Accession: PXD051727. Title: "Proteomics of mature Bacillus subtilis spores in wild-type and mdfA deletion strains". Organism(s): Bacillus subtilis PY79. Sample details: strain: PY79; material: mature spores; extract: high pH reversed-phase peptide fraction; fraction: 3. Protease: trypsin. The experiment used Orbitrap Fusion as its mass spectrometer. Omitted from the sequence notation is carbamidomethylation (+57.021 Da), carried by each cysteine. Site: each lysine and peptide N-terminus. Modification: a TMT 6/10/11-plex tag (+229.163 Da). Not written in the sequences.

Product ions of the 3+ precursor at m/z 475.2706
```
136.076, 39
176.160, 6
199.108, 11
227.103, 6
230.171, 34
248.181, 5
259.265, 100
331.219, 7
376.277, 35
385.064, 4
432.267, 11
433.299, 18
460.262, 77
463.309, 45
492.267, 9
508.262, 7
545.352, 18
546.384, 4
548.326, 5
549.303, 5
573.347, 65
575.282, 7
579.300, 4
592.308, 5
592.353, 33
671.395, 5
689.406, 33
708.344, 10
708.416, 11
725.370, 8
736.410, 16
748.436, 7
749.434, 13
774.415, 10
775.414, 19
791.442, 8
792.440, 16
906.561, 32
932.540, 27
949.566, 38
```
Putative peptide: unidentified
Measured neutral mass: 1422.790 Da